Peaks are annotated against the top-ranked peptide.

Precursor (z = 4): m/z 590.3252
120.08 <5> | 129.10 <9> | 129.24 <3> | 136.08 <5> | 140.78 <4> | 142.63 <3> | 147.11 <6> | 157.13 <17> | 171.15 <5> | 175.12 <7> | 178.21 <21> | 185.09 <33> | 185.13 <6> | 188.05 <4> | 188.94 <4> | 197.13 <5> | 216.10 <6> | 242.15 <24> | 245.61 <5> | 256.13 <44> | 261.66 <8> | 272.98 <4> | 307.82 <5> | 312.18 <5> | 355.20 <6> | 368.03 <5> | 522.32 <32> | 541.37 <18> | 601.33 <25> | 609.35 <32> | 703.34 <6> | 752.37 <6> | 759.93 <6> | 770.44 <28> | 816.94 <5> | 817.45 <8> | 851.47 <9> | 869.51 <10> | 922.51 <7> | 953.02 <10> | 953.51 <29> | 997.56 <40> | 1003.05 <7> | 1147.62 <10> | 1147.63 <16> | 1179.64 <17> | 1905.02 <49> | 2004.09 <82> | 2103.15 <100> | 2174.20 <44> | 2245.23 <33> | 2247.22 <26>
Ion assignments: 175.12 y1, 185.09 b2, 242.15 int AAV, 256.13 b3, 261.66 y4++, 312.18 y2, 355.20 b4, 522.32 y4, 609.35 y5, 816.94 y14++, 817.45 y14++ 13C, 851.47 y7, 922.51 y8, 953.02 y17++, 1147.62 y10, 1179.64 precursor++, 1905.02 y17, 2004.09 y18, 2103.15 y19, 2174.20 y20, 2245.23 y21
Likeliest peptide: [Acetyl]-AAAVVSGKDIEKPQAEISPIHR
P(correct): 99%
Formula: C103H172N30O33; Theoretical neutral mass: 2357.2703 Da; Share of listed intensity explained: 63%; Cleavages seen: 13 of 21; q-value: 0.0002; Measured neutral mass: 2357.272 Da; Stretches of unproven order: S6-K8, D9-K12, P13-Q14, E16-I17, P19-I20

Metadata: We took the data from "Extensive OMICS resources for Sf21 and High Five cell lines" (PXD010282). The study covers Spodoptera frugiperda and Trichoplusia ni. Experimental condition: strain: High Five; material: cells; extract: tryptic peptides, high pH reversed-phase prefractionated; method: MaxQuant Andromeda peak list, HCD FTMS. Protease for the digest: trypsin. The peak lists were processed by MaxQuant, which moves fragments of known charge to their 1+ m/z.